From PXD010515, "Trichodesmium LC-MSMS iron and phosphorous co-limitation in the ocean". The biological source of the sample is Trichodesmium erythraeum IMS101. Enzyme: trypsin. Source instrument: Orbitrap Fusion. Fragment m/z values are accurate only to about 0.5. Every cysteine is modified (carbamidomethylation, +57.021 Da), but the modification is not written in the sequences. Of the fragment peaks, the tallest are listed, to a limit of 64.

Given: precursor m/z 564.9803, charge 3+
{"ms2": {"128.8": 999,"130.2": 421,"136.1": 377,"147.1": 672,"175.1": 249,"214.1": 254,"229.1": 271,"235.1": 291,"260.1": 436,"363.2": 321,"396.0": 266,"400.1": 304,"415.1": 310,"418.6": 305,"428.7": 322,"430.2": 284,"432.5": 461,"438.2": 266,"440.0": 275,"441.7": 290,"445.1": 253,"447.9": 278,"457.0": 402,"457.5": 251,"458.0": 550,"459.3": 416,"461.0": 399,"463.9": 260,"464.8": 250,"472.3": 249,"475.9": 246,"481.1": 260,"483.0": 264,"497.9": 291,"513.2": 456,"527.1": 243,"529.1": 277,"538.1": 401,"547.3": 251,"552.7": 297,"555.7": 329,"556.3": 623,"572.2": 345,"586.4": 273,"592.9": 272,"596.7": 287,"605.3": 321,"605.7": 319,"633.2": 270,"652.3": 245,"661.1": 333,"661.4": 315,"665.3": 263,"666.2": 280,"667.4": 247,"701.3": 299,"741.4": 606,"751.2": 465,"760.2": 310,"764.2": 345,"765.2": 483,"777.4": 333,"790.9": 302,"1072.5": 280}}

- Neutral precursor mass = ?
  The neutral mass is 1691.919 Da, from (m/z − 1.00728) × 3.

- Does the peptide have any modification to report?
  Negative.

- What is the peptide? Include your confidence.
  IKLEHENGEAIAQIK - high

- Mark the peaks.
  {"y1": 147.1, "a2": 214.1, "y2": 260.1, "y8(2+)": 415.1, "b7(2+)": 432.5, "b8(2+)": 461.0, "y9(2+)": 472.3, "y5": 572.2, "y11(2+)": 605.3, "y14(2+)": 790.9, "y10": 1072.5}

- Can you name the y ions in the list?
  y1, y2, y5, y8, y9, y10, y11 and y14.

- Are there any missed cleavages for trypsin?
  Uncut after K2; total 1.

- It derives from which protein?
  Methyltransferase FkbM family (Tery_2169, Q113C2), residues 445 to 459.